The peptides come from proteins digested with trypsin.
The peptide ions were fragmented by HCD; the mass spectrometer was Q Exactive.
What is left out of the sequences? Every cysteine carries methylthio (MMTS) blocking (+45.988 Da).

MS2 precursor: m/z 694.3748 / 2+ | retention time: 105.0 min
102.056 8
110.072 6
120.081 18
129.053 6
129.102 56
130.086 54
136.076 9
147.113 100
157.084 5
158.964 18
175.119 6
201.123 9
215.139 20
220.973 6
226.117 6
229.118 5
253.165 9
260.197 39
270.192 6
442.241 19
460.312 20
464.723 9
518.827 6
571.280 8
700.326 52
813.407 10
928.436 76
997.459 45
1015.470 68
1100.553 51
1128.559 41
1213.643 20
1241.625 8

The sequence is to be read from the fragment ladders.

Precursor at m/z 694.3748 and 2+, hence neutral mass 1386.735 Da.

y fragments, read from the C-terminus, starting with one water and one proton (19.018):
y1 147.113: +128.095 = K
y2 260.197: +113.084 = L/I
y4 460.312: +200.115 = a gap that could be L/I + S, or T + V
Subtracting the last y ion from MH+: 927.43 = a gap, not read here

Reading the b ions from the N-terminus, with a proton (1.007) as the start:
b2 270.192: +269.185 = a gap that could be L/I + R
b4 442.241: +172.049 = a gap that could be D + G
b5 571.280: +129.039 = E
b6 700.326: +129.046 = E
b7 813.407: +113.081 = L/I
b8 928.436: +115.029 = D
b9 1015.470: +87.034 = S
b10 1128.559: +113.089 = L/I
b11 1241.625: +113.066 = L/I
Interval from the last b ion to the full peptide (MH+ less H2O): 128.11 = K

Putting the steps together: {269.185}{172.049}EELDSLLK. This is not a full sequence. I and L are not distinguished.

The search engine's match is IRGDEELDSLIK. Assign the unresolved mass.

269.185 = IR (calculated 269.185)
172.049 = GD (calculated 172.048)
The whole peptide comes to 1386.735 Da, against 1386.735 measured.

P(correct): 0.99
Peak identities: y1 +K = 147.113, y2 +I = 260.197, y4 +SL = 460.312, b2 +IR = 270.192, b4 +GD = 442.241, b5 +E = 571.280, b6 +E = 700.326, b7 +L = 813.407, b8 +D = 928.436, b8^2 = 464.723, b9 +S = 1015.470, b10 +L = 1128.559, b11 +I = 1241.625, y1-H2O = 129.102, y1-NH3 = 130.086, y10-H2O = 1100.553, b2-NH3 = 253.165, b9-H2O = 997.459, a11 = 1213.643, internal SL = 201.123, internal LD = 229.118, imm. E = 102.056